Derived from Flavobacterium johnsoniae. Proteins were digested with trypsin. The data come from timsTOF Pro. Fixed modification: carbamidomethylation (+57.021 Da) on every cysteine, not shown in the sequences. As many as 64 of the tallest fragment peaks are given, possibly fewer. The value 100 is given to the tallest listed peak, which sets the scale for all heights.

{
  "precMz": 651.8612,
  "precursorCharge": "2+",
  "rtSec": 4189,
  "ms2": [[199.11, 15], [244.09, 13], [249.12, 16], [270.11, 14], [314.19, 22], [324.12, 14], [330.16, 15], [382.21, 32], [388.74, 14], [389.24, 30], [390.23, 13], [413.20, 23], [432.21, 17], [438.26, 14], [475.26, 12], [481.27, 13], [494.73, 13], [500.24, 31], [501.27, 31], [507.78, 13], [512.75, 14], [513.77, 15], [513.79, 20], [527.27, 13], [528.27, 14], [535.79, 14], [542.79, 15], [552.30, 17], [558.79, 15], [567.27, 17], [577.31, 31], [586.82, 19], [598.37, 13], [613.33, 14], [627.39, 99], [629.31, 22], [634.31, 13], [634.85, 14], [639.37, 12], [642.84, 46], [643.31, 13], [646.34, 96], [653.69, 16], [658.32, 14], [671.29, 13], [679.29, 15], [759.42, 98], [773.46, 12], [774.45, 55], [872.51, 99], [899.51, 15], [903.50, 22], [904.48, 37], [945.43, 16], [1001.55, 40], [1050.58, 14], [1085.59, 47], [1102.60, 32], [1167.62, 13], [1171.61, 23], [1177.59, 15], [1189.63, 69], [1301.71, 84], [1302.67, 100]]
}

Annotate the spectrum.
389.24  y3+ +LEK
646.34  y5+ +QE
759.42  y6+ +L
872.51  y7+ +L
1001.55  y8+ +E
1102.60  y9+ +T
1189.63  y10+ +S
629.31  y5-NH3+
542.79  y9-H2O++
1171.61  y10-H2O+
639.37  b6-H2O+
500.24  int QELE

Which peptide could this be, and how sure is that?
ISTELLQELEK (almost certain, 99%)

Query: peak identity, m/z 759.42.
At m/z 759.42 the ion is y6+, which denotes the last 6 residues (LQELEK), charge 1+.

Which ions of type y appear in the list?
y3, y5, y6, y7, y8, y9 and y10.

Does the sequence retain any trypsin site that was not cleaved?
The peptide contains none.

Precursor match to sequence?
Against the calculated m/z of 651.8612, the error is 0.0 ppm.